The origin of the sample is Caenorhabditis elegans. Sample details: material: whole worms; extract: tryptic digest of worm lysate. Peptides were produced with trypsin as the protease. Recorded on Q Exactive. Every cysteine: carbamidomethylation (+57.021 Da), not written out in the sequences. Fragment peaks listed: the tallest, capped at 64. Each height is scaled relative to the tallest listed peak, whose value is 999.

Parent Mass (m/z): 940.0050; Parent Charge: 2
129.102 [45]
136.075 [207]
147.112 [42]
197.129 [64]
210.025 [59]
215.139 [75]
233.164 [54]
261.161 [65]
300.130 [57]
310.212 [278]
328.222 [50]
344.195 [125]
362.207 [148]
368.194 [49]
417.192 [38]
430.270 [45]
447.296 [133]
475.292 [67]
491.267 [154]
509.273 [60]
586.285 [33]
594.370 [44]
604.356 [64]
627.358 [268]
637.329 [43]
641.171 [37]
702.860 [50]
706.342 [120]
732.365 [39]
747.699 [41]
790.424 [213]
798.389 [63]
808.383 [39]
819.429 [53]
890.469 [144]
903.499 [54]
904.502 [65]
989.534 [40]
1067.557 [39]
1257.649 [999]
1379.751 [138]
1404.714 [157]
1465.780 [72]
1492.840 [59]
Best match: LTLFFPGNVAIMDEALK
Probability correct: 99%
Modified residues: none; Formula: C88H139N19O24S; Calculated monoisotopic mass: 1877.9961 Da; Matched intensity: 60%; Bonds covered: 9 of 16; Neutral mass: 1877.995 Da; Order not fixed by the main ion series: L1-T2, P6-N8, M12-L16
Fragment assignments: 147.112 y1, 706.342 y6, 819.429 y7, 1257.649 y12, 1404.714 y13, 702.860 y13++, 215.139 b2, 328.222 b3, 475.292 b4, 890.469 b8, 989.534 b9, 129.102 y1-H2O, 197.129 b2-H2O, 310.212 b3-H2O, 447.296 a4, 233.164 int(LF-CO), 261.161 int(LF), 344.195 int(TLF-H2O), 362.207 int(TLF), 368.194 int(PGNV), 509.273 int(TLFF)